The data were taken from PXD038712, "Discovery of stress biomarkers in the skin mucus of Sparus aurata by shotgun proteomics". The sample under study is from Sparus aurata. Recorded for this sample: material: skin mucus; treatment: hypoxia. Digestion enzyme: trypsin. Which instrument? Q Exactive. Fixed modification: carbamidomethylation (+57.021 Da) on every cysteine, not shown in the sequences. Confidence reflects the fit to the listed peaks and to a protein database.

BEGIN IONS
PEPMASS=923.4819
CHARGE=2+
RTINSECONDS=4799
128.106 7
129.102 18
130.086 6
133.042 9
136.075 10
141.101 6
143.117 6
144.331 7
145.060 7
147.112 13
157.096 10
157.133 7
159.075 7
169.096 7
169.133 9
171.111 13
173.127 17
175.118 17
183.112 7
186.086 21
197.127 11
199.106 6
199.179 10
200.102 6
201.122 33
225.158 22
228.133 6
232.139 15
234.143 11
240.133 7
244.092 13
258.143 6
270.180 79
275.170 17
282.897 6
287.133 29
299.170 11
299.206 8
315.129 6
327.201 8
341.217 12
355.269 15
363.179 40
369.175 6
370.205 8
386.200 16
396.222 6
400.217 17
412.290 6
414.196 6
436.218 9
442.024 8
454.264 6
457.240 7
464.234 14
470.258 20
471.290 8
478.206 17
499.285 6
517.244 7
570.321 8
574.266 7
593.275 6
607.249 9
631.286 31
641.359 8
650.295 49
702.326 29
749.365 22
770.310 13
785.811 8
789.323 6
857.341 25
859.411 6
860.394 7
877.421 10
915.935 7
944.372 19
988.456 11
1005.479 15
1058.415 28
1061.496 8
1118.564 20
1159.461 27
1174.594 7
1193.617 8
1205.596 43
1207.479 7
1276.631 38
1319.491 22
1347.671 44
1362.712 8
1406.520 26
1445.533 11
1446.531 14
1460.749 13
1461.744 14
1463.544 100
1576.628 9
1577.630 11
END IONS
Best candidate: VTGQLAASLQQVGETESK (confident, 99%)
PTMs: none; Formula: C77H132N22O30; Monoisotopic mass: 1844.9480 Da; Error: +0.7 ppm; Explained intensity: 37%; Bonds covered: 15 of 17; Protein: MYB binding protein (P160) 1a (MYBBP1A, A0A671TT56); Order not shown by the fragments: V1-T2, T15-E16
Fragment matches: {"y1-H2O": 129.10, "y1-NH3": 130.09, "y1": 147.11, "a2": 173.13, "b2-H2O": 183.11, "b2": 201.12, "y2": 234.14, "b3-H2O": 240.13, "b3": 258.14, "int(TGQ)": 287.13, "int(GQL)": 299.17, "b4-NH3": 369.18, "int(LQQ)": 370.21, "b4": 386.20, "int(TGQL)": 400.22, "int(QVGE)": 414.20, "int(SLQQ)": 457.24, "y4": 464.23, "a5": 471.29, "b5": 499.29, "b6": 570.32, "y5": 593.28, "b7": 641.36, "y6": 650.30, "y7": 749.37, "y8-H2O": 859.41, "y8-NH3": 860.39, "y8": 877.42, "y9-NH3": 988.46, "y9": 1005.48, "y10": 1118.56, "y11": 1205.60, "y12": 1276.63, "y13": 1347.67, "y14": 1460.75, "y14 isotope": 1461.74}
Probably co-isolated: VGLIGSCTNSSYEDMGR [z=2] - b2 157.10, y1 175.12, y2 232.14, b3 270.18, y3 363.18, y4 478.21, y5 607.25, y6 770.31, y7 857.34, y8 944.37, y9 1058.42, y10 1159.46, y11 1319.49, y12 1406.52, y13 1463.54, y14 1576.63